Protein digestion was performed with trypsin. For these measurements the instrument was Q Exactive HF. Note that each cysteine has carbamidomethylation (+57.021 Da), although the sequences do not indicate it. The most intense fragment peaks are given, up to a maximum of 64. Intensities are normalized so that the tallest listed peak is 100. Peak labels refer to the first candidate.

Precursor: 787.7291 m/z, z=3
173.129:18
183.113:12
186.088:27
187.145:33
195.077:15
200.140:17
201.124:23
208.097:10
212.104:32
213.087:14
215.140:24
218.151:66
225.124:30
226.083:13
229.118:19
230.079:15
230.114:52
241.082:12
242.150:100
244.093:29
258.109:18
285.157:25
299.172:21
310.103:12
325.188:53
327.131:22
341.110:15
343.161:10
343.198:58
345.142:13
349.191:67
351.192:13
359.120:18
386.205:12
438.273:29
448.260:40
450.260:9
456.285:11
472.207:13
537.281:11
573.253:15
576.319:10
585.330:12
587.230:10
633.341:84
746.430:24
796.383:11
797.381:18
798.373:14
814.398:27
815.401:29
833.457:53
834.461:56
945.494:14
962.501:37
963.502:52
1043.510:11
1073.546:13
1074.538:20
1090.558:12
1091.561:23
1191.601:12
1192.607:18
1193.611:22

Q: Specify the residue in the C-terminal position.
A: Lysine (K)

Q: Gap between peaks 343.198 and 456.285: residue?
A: The peaks are 113.087 apart, matching leucine or isoleucine (L/I) with residue mass 113.084.

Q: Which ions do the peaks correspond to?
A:
y2 +AK: 218.151
y3 +M: 349.191
y4 +V: 448.260
y5 +Q: 576.319
y6 +G: 633.341
y7 +L: 746.430
y8 +S: 833.457
y9 +E: 962.501
y10 +Q: 1090.558
y11 +T: 1191.601
b2 +IQ: 242.150
b3 +T: 343.198
b4 +I: 456.285
b5 +E: 585.330
b7 +ND: 814.398
y2-H2O: 200.140
y2-NH3: 201.124
b2-NH3: 225.124
b3-H2O: 325.188
b4-H2O: 438.273
b7-H2O: 796.383
internal GQ: 186.088
internal TI-CO: 187.145
internal QT-H2O: 212.104
internal TI: 215.140
internal EN-H2O: 226.083
internal DL: 229.118
internal ND: 230.079
internal QT: 230.114
internal EN: 244.093
internal QE: 258.109
internal GQV: 285.157
internal LGQ: 299.172
internal DQT-H2O: 327.131
internal END-H2O: 341.110
internal NDL: 343.161
internal DQT: 345.142
internal END: 359.120
internal SLGQ: 386.205
internal IEND: 472.207
b7 iso1: 815.401
y8 iso1: 834.461

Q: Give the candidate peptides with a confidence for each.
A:
- IQTIENDLDQTQESLGQVMAK (0.99)

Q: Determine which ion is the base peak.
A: Ion b2 is the peak at m/z 242.150: the first 2 residues (IQ), charge 1+.

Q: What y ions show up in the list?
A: y2, y3, y4, y5, y6, y7, y8, y9, y10 and y11.